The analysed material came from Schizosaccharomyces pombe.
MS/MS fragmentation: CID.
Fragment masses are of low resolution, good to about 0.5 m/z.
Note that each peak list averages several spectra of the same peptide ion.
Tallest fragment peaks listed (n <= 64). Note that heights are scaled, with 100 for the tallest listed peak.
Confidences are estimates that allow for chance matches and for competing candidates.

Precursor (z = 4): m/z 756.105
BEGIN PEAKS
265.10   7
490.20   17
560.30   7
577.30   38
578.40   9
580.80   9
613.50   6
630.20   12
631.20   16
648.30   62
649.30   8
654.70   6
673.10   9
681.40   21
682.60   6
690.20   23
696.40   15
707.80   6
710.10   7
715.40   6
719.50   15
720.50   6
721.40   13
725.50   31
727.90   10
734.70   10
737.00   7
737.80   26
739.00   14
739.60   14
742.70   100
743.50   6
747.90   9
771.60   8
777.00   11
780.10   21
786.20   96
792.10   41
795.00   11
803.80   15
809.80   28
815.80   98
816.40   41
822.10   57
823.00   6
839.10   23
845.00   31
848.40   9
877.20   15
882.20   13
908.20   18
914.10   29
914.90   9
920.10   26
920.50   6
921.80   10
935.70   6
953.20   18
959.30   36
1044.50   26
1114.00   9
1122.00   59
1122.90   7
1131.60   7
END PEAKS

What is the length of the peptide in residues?
Peptide length = 29 residues.

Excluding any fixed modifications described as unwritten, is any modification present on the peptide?
None to report.

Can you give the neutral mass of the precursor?
Computed: 3020.391 Da. Method: (m/z − 1.00728) × 4.

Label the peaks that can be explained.
490.20: y4 | 577.30: y5 | 648.30: y6 | 848.40: y8 | 920.10: y27^3 | 265.10: b2 | 737.80: b14^2 | 786.20: b15^2 | 822.10: b16^2 | 580.80: b17^3 | 792.10: b23^3 | 815.80: b24^3 | 845.00: b25^3 | 959.30: b28^3 | 560.30: y5-17 | 630.20: y6-18 | 631.20: y6-17 | 1122.00: b22-18^2 | 725.50: b21^3 or y14^2 | 578.40: y5 isotope | 649.30: y6 isotope

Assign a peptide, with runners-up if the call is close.
YTPNPEHAVSPHSGPAPPSYSSLASNDNK
How sure: confident, 99%
Lower-ranked matches: none in contention

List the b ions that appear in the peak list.
b2, b14, b15, b16, b17, b23, b24, b25 and b28.

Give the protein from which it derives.
Plasma membrane proteolipid 31 (pmp31, O74837), residues 77 to 105.